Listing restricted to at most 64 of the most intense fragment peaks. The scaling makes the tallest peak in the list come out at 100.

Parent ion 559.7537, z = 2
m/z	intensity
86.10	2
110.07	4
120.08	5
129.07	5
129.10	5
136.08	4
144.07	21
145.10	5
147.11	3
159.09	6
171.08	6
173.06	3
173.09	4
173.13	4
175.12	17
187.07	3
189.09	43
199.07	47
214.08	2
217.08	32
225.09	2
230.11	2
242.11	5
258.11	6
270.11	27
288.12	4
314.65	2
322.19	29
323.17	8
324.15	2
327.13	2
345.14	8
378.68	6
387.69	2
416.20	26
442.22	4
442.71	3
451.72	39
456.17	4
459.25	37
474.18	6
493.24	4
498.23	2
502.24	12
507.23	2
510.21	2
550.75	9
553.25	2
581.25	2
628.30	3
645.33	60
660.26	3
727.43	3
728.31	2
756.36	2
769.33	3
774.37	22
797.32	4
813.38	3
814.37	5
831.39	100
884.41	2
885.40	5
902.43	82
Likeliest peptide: DTAGEWHFR
Certainty: confident
Also possible: none in contention
Elemental formula: C50H67N15O15
Theoretical neutral mass: 1117.4941 Da
Precursor error: -1.1 ppm
Share of listed intensity explained: 91%
Backbone bonds with an ion: 8 of 8
Precursor neutral mass: 1117.493 Da
Residues the ladder does not order: none
Ions assigned: {"110.07": "H immonium", "120.08": "F immonium", "129.07": "int(AG)", "145.10": "int(TA-CO)", "159.09": "W immonium", "173.09": "int(TA)", "175.12": "y1", "187.07": "int(GE)", "189.09": "a2", "199.07": "b2-H2O", "217.08": "b2", "230.11": "int(TAG)", "258.11": "int(AGE)", "270.11": "b3-H2O", "288.12": "b3", "314.65": "y4-NH3^2+", "322.19": "y2", "323.17": "y4^2+", "324.15": "int(WH)", "327.13": "b4-H2O", "345.14": "b4", "378.68": "y5-H2O^2+", "387.69": "y5^2+", "416.20": "y6^2+", "442.22": "y3-NH3", "442.71": "y7-H2O^2+", "451.72": "y7^2+", "456.17": "b5-H2O", "459.25": "y3", "474.18": "b5", "493.24": "y8-H2O^2+", "502.24": "y8^2+", "510.21": "int(GEWH)", "550.75": "precursor-H2O^2+", "628.30": "y4-NH3", "645.33": "y4", "660.26": "b6", "756.36": "y5-H2O", "769.33": "a7", "774.37": "y5", "797.32": "b7", "813.38": "y6-H2O", "814.37": "y6-NH3", "831.39": "y6", "884.41": "y7-H2O", "885.40": "y7-NH3", "902.43": "y7"}

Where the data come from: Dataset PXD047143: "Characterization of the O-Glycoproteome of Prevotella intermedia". The sample was obtained from Prevotella intermedia ATCC 25611 = DSM 20706. Conditions of this sample: strain: ATCC 25611. Peptides were produced with trypsin as the protease. Acquired on Orbitrap Fusion Lumos.